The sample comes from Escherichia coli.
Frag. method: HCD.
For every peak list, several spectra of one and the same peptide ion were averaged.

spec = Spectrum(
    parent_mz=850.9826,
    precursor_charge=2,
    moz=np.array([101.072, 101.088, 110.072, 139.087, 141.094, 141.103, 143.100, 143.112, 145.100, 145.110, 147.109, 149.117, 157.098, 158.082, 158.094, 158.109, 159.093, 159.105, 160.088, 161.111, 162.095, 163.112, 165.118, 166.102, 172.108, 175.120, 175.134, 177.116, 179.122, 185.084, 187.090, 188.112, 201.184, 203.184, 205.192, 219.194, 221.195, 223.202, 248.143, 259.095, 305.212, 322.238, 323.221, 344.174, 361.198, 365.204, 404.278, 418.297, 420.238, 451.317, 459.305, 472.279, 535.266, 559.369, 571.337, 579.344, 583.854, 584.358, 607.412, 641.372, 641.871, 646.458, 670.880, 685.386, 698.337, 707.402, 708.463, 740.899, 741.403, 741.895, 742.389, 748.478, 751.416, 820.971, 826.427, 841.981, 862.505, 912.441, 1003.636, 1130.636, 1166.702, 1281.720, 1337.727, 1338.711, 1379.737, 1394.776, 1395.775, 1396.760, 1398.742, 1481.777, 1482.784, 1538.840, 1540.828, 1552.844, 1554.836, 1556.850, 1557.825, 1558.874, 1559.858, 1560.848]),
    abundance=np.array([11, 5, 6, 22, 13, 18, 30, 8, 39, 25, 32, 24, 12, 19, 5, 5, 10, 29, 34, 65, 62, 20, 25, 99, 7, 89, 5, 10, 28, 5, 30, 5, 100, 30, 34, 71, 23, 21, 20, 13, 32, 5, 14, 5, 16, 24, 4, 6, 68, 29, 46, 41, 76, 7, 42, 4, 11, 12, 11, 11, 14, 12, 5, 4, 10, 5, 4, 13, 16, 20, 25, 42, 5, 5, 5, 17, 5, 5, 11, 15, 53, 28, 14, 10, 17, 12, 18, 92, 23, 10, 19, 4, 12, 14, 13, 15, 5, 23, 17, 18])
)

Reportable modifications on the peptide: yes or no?
Yes, list an iTRAQ 8-plex tag on the N-terminus and an iTRAQ 8-plex tag on K4.

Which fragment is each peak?
175.120  y1 +R
361.198  y2 +W
571.337  y4 +PL
1003.636  y5 +K[iTRAQ8plex]
1166.702  y6 +Y
583.854  y6++
1281.720  y7 +D
641.372  y7++
420.238  b1 +[iTRAQ8plex]-D
535.266  b2 +D
698.337  b3 +Y
1130.636  b4 +K[iTRAQ8plex]
670.880  b6++ +PL
158.094  y1-NH3
344.174  y2-NH3
841.981  parent-H2O++
159.093  immonium W
305.212  cleaved tag
584.358  y6++ isotope
641.871  y7++ isotope

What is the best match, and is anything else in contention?
[iTRAQ8plex]-DDYK[iTRAQ8plex]PLWR [0.99]

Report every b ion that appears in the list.
b1, b2, b3, b4 and b6.

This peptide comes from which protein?
Probable fructoselysine/psicoselysine transporter FrlA (frlA, P45539), residues 379 to 386.

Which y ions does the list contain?
y1, y2, y4, y5, y6 and y7.